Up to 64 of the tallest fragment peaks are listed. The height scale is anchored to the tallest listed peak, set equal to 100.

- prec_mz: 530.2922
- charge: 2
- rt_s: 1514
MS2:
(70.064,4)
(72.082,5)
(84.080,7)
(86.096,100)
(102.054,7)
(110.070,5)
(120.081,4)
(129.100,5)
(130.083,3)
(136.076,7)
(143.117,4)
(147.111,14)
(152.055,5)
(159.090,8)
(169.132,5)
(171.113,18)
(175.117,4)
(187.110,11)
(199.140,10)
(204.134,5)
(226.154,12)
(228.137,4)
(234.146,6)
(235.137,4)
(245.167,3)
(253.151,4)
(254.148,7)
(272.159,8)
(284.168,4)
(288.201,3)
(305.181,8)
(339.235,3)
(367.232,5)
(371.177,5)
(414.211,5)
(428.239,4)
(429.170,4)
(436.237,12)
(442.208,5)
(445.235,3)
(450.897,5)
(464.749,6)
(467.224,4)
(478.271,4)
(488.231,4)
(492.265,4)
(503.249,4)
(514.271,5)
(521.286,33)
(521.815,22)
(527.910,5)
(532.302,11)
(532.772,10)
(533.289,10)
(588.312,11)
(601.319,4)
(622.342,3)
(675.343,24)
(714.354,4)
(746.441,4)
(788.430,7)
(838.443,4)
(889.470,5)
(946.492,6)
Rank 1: LGTISPWASK
ID confidence: firm, 99%
PTMs: none
Elemental formula: C49H78N12O14
Monoisotopic mass: 1058.5760 Da
Intensity explained: 57%
Bonds covered: 8 of 9
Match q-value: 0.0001
From protein: Phosphoribosylformylglycinamidine synthase (purL, A0A7L9GGB0)
Position in protein: 80-89
Annotation: y1 +K = 147.111 | y2 +S = 234.146 | y3 +A = 305.181 | y5 +PW = 588.312 | y6 +S = 675.343 | y7 +I = 788.430 | y8 +T = 889.470 | y8^2 = 445.235 | y9 +G = 946.492 | b2 +LG = 171.113 | b3 +T = 272.159 | y1-H2O = 129.100 | y8-H2O^2 = 436.237 | y9-H2O^2 = 464.749 | b3-H2O = 254.148 | b4-H2O = 367.232 | a2 = 143.117 | precursor-H2O^2 = 521.286 | int SPWA = 442.208 | Imm-P = 70.064 | Imm-K-NH3 = 84.080 | Imm-L/I = 86.096 | Imm-W = 159.090

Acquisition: organism=Pseudomonas taiwanensis. Conditions of this sample: strain: VLB120; material: cells. Digest: trypsin. The instrument in this experiment was 6550 iFunnel Q-TOF LC/MS.